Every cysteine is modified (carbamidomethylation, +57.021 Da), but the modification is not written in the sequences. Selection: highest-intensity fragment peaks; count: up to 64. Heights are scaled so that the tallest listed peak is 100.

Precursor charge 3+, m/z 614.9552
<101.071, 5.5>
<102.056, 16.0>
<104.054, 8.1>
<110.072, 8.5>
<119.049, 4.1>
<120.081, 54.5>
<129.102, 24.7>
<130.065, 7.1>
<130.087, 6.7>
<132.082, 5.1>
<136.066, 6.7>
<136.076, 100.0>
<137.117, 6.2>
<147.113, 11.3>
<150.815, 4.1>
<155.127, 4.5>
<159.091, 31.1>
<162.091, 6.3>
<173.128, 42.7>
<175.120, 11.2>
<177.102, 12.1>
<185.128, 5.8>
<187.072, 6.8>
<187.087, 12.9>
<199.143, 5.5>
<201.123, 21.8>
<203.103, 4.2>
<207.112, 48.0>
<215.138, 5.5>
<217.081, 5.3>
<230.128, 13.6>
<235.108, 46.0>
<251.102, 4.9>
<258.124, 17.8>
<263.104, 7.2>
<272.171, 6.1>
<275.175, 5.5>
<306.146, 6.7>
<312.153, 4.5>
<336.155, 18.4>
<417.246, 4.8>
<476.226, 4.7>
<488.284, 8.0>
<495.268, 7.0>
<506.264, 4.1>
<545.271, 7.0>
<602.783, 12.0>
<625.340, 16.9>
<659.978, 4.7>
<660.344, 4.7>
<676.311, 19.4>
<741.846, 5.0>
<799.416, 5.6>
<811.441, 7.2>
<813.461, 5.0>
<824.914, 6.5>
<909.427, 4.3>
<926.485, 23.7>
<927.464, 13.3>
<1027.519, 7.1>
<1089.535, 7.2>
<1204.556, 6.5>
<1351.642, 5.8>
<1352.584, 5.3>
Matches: {"YAAWFDYN[Deamidated]SVHAIER": "99%"}
Modifications: deamidation on N8; Molecular formula: C86H115N21O25; Error: +3.5 ppm; Protein: SWI/SNF complex subunit SMARCC2 (SMARCC2, Q8TAQ2); Residues: 429-443
Fragment matches:
immonium E	102.056
immonium H	110.072
immonium F	120.081
immonium Y	136.076
immonium W	159.091
y1	175.120
int AI	185.128
a2	207.112
int AW-CO	230.128
b2	235.108
int AW	258.124
int FD	263.104
b3	306.146
y3	417.246
int AAWF	476.226
y4	488.284
y9 2+	545.271
y10 2+	602.783
y5	625.340
y11 2+	676.311
y7	811.441
y9	1089.535
y10	1204.556
y11	1351.642

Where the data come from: Sample origin: Homo sapiens. Sample details: material: FFPE prostate tissue; extract: whole cell protein extract; method: super-SILAC spike-in, SAX fractionation, Q Exactive. The data were collected using HCD fragmentation.